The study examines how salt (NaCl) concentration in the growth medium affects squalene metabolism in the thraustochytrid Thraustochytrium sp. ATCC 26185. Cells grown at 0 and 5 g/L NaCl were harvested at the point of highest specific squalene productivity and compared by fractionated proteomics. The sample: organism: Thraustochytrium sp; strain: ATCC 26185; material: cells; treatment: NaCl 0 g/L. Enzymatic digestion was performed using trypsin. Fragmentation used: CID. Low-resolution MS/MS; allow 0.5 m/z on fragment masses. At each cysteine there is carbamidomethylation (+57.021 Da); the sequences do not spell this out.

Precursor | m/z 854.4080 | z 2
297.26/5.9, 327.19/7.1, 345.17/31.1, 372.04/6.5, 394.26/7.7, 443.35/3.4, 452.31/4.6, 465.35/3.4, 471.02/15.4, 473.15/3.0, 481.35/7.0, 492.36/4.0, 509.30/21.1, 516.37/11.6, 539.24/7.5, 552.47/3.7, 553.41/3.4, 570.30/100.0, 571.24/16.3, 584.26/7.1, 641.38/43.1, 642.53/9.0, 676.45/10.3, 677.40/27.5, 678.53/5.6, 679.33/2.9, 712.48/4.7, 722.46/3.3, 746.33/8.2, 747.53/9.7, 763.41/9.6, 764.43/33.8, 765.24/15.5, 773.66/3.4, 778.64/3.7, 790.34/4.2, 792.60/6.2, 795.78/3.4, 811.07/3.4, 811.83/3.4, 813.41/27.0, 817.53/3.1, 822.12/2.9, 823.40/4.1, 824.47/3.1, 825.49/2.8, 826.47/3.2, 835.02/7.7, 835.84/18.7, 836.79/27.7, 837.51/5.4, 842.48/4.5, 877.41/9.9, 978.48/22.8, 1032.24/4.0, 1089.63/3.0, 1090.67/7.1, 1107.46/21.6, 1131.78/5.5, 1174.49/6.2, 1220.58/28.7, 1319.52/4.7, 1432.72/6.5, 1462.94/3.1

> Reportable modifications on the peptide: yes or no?
Yes, it is modified: oxidation on M2.

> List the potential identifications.
#1 QM[Oxidation]IVIETNSCPSGQK | 0.99

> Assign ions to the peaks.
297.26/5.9 n/a, 327.19/7.1 n/a, 345.17/31.1 n/a, 372.04/6.5 n/a, 394.26/7.7 n/a, 443.35/3.4 n/a, 452.31/4.6 n/a, 465.35/3.4 n/a, 471.02/15.4 n/a, 473.15/3.0 n/a, 481.35/7.0 n/a, 492.36/4.0 n/a, 509.30/21.1 n/a, 516.37/11.6 y5, 539.24/7.5 n/a, 552.47/3.7 n/a, 553.41/3.4 n/a, 570.30/100.0 n/a, 571.24/16.3 n/a, 584.26/7.1 b5-NH3, 641.38/43.1 n/a, 642.53/9.0 n/a, 676.45/10.3 y6, 677.40/27.5 n/a, 678.53/5.6 n/a, 679.33/2.9 n/a, 712.48/4.7 b6-H2O, 722.46/3.3 n/a, 746.33/8.2 y7-NH3, 747.53/9.7 n/a, 763.41/9.6 y7, 764.43/33.8 n/a, 765.24/15.5 n/a, 773.66/3.4 n/a, 778.64/3.7 n/a, 790.34/4.2 n/a, 792.60/6.2 n/a, 795.78/3.4 n/a, 811.07/3.4 n/a, 811.83/3.4 n/a, 813.41/27.0 b7-H2O, 817.53/3.1 n/a, 822.12/2.9 n/a, 823.40/4.1 n/a, 824.47/3.1 n/a, 825.49/2.8 n/a, 826.47/3.2 n/a, 835.02/7.7 n/a, 835.84/18.7 n/a, 836.79/27.7 n/a, 837.51/5.4 n/a, 842.48/4.5 n/a, 877.41/9.9 y8, 978.48/22.8 y9, 1032.24/4.0 n/a, 1089.63/3.0 y10-H2O, 1090.67/7.1 n/a, 1107.46/21.6 y10, 1131.78/5.5 n/a, 1174.49/6.2 b10-H2O, 1220.58/28.7 y11, 1319.52/4.7 n/a, 1432.72/6.5 y13, 1462.94/3.1 n/a

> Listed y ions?
y5, y6, y7, y8, y9, y10, y11 and y13.

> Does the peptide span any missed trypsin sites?
No missed sites.

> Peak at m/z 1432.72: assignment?
The peak at m/z 1432.72 belongs to y13, i.e. the last 13 residues (IVIETNSCPSGQK), charge 1+.